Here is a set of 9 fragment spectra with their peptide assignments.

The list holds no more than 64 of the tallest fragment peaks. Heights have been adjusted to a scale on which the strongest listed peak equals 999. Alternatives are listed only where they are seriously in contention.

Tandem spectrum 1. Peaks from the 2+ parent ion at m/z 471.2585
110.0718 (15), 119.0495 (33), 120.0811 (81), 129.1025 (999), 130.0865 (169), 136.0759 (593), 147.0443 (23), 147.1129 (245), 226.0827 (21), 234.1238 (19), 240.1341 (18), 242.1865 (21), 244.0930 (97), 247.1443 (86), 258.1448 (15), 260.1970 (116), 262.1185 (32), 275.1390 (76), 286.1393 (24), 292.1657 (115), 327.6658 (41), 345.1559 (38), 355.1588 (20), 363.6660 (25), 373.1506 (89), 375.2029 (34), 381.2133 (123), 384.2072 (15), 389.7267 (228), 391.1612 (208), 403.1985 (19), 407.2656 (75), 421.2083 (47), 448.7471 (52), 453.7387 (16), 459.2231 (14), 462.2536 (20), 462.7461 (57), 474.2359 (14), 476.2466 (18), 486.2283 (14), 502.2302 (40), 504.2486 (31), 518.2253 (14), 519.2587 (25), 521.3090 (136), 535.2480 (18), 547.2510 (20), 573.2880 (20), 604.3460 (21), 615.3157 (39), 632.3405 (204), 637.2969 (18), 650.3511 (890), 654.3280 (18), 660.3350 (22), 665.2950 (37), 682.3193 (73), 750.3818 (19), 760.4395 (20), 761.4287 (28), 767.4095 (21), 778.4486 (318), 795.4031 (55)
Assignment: YKENFLK
Confidence: 99%
Precursor error: +0.7 ppm
Fragment matches: 120.08 immonium F, 129.10 y1-H2O, 130.09 y1-NH3, 136.08 immonium Y, 147.11 y1, 226.08 internal-EN-H2O, 234.12 internal-NF-CO, 240.13 internal-KE-H2O, 242.19 y2-H2O, 244.09 internal-EN, 258.14 internal-KE, 260.20 y2, 262.12 internal-NF, 275.14 b2-NH3, 292.17 b2, 373.15 internal-ENF-H2O, 375.20 internal-NFL, 381.21 y6-NH3(2+), 389.73 y6(2+), 391.16 internal-ENF, 403.20 b3-H2O, 407.27 y3, 421.21 b3, 462.25 p-H2O(2+), 462.75 p-NH3(2+), 504.25 internal-ENFL, 518.23 b4-NH3, 519.26 internal-KENF, 521.31 y4, 535.25 b4, 632.34 y5-H2O, 650.35 y5, 654.33 a5, 665.30 b5-NH3, 682.32 b5, 760.44 y6-H2O, 767.41 a6, 778.45 y6, 795.40 b6

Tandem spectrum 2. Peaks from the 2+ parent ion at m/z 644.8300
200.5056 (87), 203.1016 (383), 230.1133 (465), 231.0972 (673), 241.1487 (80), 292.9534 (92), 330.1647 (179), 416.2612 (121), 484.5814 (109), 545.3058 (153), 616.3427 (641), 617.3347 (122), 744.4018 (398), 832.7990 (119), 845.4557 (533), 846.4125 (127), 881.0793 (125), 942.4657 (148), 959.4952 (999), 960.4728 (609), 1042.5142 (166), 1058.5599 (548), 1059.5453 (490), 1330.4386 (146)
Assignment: TQ[Deamidated]VNTQAEQLR
Confidence: 95%
Precursor error: +2.8 ppm
Fragment matches: 203.10 a2, 230.11 internal-TQ, 231.10 b2, 330.16 b3, 416.26 y3, 545.31 y4, 616.34 y5, 744.40 y6, 845.46 y7, 942.47 y8-NH3, 959.50 y8, 1058.56 y9

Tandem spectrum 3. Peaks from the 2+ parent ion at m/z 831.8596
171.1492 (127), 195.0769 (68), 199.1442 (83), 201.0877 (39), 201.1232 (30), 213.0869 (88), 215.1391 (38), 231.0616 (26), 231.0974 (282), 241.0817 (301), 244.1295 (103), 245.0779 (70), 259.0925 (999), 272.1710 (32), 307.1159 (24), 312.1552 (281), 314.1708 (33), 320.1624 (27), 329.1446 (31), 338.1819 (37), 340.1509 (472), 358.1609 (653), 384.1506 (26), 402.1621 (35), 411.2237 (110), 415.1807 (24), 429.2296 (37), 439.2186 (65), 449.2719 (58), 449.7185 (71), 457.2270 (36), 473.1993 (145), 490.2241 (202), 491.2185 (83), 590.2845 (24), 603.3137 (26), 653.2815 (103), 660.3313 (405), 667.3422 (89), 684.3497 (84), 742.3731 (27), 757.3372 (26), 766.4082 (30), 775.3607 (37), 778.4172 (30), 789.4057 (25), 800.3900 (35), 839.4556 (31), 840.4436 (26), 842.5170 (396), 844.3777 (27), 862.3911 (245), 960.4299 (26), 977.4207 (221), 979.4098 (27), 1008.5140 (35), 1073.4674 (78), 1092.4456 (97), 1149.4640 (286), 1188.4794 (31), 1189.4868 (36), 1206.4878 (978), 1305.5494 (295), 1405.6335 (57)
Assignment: EEVVGGDDSDGLRAED
Confidence: 99%
Precursor error: +1.8 ppm
Fragment matches: 171.15 internal-VV-CO, 199.14 internal-VV, 201.09 internal-AE, 231.06 internal-DD, 231.10 a2, 241.08 b2-H2O, 245.08 y2-H2O, 259.09 b2, 329.14 internal-VGGD, 340.15 b3-H2O, 358.16 b3, 439.22 b4-H2O, 457.23 b4, 473.20 y4-NH3, 490.22 y4, 603.31 y5, 653.28 y13(2+), 660.33 y6, 775.36 y7, 844.38 y8-H2O, 862.39 y8, 977.42 y9, 1092.45 y10, 1149.46 y11, 1188.48 y12-H2O, 1189.49 y12-H2O M+1, 1206.49 y12, 1305.55 y13

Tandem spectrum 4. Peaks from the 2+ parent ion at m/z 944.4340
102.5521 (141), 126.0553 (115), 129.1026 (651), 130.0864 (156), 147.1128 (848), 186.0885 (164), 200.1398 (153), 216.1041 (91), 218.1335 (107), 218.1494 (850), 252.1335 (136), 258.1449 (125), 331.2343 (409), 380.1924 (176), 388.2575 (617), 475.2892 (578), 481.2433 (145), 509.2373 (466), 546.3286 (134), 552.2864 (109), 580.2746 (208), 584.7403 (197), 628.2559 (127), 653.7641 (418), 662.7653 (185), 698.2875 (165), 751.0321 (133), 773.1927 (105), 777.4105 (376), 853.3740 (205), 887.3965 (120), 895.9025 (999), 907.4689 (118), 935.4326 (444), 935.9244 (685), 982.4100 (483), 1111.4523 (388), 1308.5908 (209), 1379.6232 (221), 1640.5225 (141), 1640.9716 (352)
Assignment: PPGQEAGSEEEGSSASGLAK
Confidence: 99%
Precursor error: +2.2 ppm
Fragment matches: 129.10 y1-H2O, 130.09 y1-NH3, 147.11 y1, 186.09 internal-GQ, 200.14 y2-H2O, 218.15 y2, 252.13 b3, 258.14 internal-SGL, 331.23 y3, 380.19 b4, 388.26 y4, 475.29 y5, 481.24 a5, 509.24 b5, 546.33 y6, 580.27 b6, 777.41 y9, 853.37 b9, 887.40 y19-NH3(2+), 895.90 y19(2+), 935.43 p-H2O(2+), 935.92 p-NH3(2+), 982.41 b10, 1111.45 b11, 1308.59 y14, 1379.62 y15

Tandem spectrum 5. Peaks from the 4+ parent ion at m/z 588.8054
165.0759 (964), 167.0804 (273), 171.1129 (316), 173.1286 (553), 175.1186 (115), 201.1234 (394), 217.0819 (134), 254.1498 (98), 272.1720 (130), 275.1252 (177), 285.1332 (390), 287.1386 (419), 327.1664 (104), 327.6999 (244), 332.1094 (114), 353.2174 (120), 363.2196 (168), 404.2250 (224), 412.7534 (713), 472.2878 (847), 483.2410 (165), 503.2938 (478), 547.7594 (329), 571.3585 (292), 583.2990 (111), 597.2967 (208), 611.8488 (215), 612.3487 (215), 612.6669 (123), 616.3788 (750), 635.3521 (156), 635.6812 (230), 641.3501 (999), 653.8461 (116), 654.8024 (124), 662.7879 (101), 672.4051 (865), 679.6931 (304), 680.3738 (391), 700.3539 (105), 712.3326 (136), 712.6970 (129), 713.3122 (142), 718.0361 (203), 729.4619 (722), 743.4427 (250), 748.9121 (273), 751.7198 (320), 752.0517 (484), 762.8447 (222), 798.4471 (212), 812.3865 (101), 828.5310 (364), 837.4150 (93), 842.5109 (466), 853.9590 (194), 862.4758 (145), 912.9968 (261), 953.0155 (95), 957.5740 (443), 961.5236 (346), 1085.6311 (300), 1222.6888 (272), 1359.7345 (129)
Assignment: VTDDPTQVHHHQEVILVQTR
Confidence: 99%
Precursor error: -2.4 ppm
Fragment matches: 173.13 a2, 175.12 y1, 201.12 b2, 217.08 internal-TD, 275.13 internal-HH, 327.17 internal-PTQ, 332.11 internal-TDD, 404.23 y3, 503.29 y4, 611.85 y10(2+), 612.35 y10(2+) M+1, 616.38 y5, 641.35 y16(3+), 679.69 y17(3+), 680.37 y11(2+), 700.35 internal-PTQVHH, 718.04 y18(3+), 729.46 y6, 748.91 y12(2+), 751.72 y19(3+), 752.05 y19(3+) M+1, 762.84 b13(2+), 798.45 y13(2+), 812.39 b14(2+), 828.53 y7, 853.96 y14-NH3(2+), 862.48 y14(2+), 913.00 y15(2+), 953.02 y16-NH3(2+), 957.57 y8, 961.52 y16(2+), 1085.63 y9, 1222.69 y10

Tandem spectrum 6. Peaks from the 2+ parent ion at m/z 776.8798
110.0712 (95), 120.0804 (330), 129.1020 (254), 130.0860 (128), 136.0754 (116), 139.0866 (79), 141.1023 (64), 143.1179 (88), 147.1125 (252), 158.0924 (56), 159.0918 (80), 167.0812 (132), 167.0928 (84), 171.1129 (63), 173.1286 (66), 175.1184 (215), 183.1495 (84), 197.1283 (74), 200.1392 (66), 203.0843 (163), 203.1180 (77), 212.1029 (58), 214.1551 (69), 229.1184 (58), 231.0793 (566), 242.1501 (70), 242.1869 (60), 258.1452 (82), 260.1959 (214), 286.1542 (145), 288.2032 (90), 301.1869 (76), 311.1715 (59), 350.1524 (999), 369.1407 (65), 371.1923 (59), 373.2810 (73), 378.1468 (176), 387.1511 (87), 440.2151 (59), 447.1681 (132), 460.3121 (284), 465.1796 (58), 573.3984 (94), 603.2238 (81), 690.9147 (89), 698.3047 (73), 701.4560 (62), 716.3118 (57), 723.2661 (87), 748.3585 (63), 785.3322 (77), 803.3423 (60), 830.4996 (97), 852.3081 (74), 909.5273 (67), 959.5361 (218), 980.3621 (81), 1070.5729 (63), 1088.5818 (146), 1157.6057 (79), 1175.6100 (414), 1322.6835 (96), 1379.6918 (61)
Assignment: [Acetyl]-MGFSEEEQLSILK
Confidence: 99%
Precursor error: -2.6 ppm
Fragment matches: 120.08 immonium F, 129.10 y1-H2O, 130.09 y1-NH3, 147.11 y1, 203.08 a2, 214.16 internal-QL-CO, 231.08 b2, 242.15 internal-QL, 242.19 y2-H2O, 260.20 y2, 350.15 a3, 369.14 internal-EEQ-H2O, 371.19 internal-EQL, 373.28 y3, 378.15 b3, 387.15 internal-EEQ, 447.17 b4-H2O, 460.31 y4, 465.18 b4, 573.40 y5, 701.46 y6, 723.27 b6, 830.50 y7, 852.31 b7, 959.54 y8, 980.36 b8, 1070.57 y9-H2O, 1088.58 y9, 1157.61 y10-H2O, 1175.61 y10, 1322.68 y11, 1379.69 y12

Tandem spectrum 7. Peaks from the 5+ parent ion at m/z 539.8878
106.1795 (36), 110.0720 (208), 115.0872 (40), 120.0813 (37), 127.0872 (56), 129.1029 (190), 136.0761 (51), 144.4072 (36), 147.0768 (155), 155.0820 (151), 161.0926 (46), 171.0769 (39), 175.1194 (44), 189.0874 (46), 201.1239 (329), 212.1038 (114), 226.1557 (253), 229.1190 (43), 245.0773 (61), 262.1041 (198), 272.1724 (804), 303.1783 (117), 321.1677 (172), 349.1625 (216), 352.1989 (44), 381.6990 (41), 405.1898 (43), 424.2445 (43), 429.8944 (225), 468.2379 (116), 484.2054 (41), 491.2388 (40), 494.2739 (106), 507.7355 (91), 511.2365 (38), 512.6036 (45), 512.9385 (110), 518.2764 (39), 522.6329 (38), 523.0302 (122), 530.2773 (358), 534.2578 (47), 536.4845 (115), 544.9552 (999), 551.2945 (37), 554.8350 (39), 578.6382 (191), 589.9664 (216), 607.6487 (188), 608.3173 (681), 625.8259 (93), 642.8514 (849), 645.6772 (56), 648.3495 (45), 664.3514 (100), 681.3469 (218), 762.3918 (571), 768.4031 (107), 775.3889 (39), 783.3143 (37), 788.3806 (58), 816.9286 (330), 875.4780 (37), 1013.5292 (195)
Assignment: GGPKPGGGPGLSTPGGHPKPPHRGGGEPR
Confidence: 99%
Precursor error: +6.5 ppm
Fragment matches: 110.07 immonium H, 127.09 internal-GP-CO, 155.08 internal-GP, 161.09 internal-ST-CO, 171.08 internal-ST-H2O, 175.12 y1, 189.09 internal-ST, 201.12 internal-LS, 212.10 b3, 226.16 internal-PK, 272.17 y2, 349.16 internal-PGGH, 381.70 b10(2+), 494.27 b6, 512.60 y15(3+), 530.28 y10(2+), 536.48 p-NH3(5+), 544.96 y16(3+), 551.29 b7, 578.64 b20(3+), 607.65 y18(3+), 608.32 b8, 642.85 y12(2+), 664.35 y20(3+), 762.39 b10, 768.40 y15(2+), 816.93 y16(2+), 875.48 b11

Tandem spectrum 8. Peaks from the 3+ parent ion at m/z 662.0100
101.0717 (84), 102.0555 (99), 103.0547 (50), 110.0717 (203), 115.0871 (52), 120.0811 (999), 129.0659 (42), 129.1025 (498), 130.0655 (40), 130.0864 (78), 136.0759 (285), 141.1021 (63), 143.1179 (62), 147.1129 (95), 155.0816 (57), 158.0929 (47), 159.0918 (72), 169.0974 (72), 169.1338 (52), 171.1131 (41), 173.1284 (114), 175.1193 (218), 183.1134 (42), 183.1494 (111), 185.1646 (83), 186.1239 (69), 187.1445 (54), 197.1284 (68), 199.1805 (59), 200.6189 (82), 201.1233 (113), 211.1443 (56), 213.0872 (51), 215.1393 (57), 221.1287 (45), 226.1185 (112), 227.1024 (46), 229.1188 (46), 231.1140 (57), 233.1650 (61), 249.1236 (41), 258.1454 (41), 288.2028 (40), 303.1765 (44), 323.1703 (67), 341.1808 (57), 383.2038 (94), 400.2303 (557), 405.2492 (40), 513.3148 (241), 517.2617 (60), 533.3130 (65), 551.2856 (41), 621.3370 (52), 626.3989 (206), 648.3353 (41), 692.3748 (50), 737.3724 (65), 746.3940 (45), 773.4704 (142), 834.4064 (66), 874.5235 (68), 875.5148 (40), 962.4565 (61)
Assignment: AGPPPIQ[Deamidated]DGEFTFLLPAGR
Confidence: 85%
Next best: AGPPPIQDGEFTFLLPAGR picked at isotope +1 (15%)
Precursor error: -1.0 ppm
Fragment matches under the best match: 101.07 a2, 102.06 immonium E, 120.08 immonium F, 129.07 b2, 141.10 internal-PA-CO, 155.08 internal-GP, 158.09 y1-NH3, 169.10 internal-PA, 175.12 y1, 183.15 internal-PI-CO, 200.62 y4(2+), 211.14 internal-PI, 221.13 internal-FT-CO, 226.12 b3, 231.11 internal-FT-H2O, 249.12 internal-FT, 303.18 y3, 323.17 b4, 383.20 y4-NH3, 400.23 y4, 405.25 internal-PPPI, 513.31 y5, 533.31 b6, 626.40 y6, 773.47 y7, 834.41 b9, 874.52 y8

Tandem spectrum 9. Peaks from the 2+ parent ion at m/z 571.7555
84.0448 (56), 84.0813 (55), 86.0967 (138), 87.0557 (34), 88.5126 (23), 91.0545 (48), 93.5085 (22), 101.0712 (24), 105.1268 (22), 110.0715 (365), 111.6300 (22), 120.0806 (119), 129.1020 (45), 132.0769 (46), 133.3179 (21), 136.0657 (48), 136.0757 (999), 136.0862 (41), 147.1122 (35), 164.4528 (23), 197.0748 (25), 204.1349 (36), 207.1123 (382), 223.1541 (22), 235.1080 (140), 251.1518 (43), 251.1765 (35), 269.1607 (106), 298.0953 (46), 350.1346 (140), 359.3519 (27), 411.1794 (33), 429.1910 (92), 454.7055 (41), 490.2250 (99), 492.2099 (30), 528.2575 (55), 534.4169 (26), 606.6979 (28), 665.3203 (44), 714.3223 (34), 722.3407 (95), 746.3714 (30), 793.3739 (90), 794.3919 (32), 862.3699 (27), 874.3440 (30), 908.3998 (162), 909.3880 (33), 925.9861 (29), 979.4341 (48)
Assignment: YADAGHVC[Carbamidomethyl]HL
Confidence: 99%
Precursor error: -0.9 ppm
Fragment matches: 86.10 immonium L/I, 110.07 immonium H, 136.08 immonium Y, 207.11 a2, 235.11 b2, 251.15 y2-H2O, 269.16 y2, 298.10 internal-C[Carbamidomethyl]H, 350.13 b3, 411.18 y3-H2O, 429.19 y3, 454.71 y8(2+), 490.23 y9(2+), 528.26 y4, 665.32 y5, 714.32 b7, 722.34 y6, 793.37 y7, 874.34 b8, 908.40 y8, 979.43 y9

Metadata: Species of origin: Homo sapiens. Fragmented using HCD.